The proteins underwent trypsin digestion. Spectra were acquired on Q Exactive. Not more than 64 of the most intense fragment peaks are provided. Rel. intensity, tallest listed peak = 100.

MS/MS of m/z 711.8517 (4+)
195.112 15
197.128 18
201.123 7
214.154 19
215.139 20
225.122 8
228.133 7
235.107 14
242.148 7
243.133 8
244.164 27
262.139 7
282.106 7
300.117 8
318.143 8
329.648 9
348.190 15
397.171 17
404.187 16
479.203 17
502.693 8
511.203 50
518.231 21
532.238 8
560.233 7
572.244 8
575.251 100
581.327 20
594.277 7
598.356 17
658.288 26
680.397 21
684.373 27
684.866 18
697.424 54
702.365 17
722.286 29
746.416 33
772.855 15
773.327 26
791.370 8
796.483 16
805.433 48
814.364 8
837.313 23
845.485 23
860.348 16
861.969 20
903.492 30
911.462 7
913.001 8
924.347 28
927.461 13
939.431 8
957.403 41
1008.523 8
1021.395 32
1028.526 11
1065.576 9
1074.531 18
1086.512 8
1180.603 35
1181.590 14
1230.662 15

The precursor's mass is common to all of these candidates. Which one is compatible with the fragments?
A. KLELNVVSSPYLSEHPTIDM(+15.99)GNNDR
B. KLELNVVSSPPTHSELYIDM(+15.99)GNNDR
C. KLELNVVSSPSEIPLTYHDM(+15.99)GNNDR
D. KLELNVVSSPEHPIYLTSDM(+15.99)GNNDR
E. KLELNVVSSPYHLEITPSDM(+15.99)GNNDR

The answer is KLELNVVSSPYHLEITPSDM(+15.99)GNNDR, option E. Looking at matched b and y ions, we get 9 for A, 8 for B, 8 for C, 9 for D and 15 for E.

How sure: confident, 99%
Assigned peaks: y3 (404.187) | y4 (518.231) | y5 (575.251) | y6 (722.286) | y7 (837.313) | y8 (924.347) | y9 (1021.395) | y9^2 (511.203) | b5 (598.356) | b6 (697.424) | b7 (796.483) | b11 (1230.662) | b12^2 (684.373) | b14^2 (805.433) | b15^2 (861.969) | y6-CH4SO (658.288) | y8-CH4SO (860.348) | y9-CH4SO (957.403) | y9-CH4SO^2 (479.203) | y9-NH3^2 (502.693) | b5-NH3 (581.327) | b6-NH3 (680.397) | b16-H2O^2 (903.492) | internal IT-H2O (197.128) | internal IT (215.139) | internal LE-H2O (225.122) | internal LN (228.133) | internal LE (243.133) | internal PSD-H2O (282.106) | internal PSD (300.117)